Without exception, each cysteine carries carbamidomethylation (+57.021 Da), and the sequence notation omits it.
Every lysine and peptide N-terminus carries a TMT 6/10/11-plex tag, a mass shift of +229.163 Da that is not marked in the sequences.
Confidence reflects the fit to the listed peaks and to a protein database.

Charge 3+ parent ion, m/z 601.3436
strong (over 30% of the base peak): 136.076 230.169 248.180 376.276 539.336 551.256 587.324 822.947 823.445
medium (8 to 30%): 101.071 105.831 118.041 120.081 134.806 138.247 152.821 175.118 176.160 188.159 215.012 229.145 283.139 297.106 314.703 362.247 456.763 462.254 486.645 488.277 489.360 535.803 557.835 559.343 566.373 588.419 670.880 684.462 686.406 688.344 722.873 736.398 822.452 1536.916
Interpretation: TMPELYDLVLK with a sodium ion in place of a proton (+21.982 Da) (unlocalised) 90%
Neutral mass: 1801.009 Da
Fragment assignments:
136.076 → imm(Y)
230.169 → intact tag
376.276 → y1+
462.254 → b2+
489.360 → y2+
557.835 → y7++
588.419 → y3+
670.880 → y9++
688.344 → b4+
736.398 → y10++

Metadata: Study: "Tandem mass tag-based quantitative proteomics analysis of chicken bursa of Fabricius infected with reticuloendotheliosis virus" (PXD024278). Source organism: Gallus gallus. Experimental condition: strain: specific-pathogen-free chicken; material: bursa of Fabricius; fraction: 5. Digestion enzyme: trypsin. Instrument: Q Exactive Plus (fragmentation by HCD).